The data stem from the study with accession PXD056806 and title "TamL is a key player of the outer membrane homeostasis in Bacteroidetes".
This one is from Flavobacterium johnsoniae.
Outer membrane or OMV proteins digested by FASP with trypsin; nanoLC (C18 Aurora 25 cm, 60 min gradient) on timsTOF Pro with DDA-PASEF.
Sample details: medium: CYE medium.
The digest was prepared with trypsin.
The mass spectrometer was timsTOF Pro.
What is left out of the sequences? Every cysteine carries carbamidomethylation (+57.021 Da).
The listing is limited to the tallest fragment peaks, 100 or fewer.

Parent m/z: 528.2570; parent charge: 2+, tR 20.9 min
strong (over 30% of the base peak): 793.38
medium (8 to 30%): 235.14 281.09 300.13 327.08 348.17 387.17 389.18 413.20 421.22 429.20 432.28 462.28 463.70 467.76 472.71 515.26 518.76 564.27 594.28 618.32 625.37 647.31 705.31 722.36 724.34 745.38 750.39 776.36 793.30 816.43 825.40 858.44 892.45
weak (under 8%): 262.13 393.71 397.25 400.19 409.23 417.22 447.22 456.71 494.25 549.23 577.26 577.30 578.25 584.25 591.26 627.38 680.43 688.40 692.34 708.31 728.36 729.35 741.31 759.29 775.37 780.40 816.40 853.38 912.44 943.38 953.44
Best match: YVAQFENGK (90%)
Mods: none
Precursor error: -8.4 ppm
Explained intensity: 36%
Bond coverage: 5 of 8
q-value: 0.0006
Order not fixed by the main ion series: E6-K9
Annotated peaks: 793.38 -> y7, 776.36 -> y7-17, 594.28 -> y5, 705.31 -> y6-17, 235.14 -> a2, 892.45 -> y8, 429.20 -> y4-18, 722.36 -> y6, 577.26 -> y5-17, 775.37 -> y7-18, 447.22 -> y4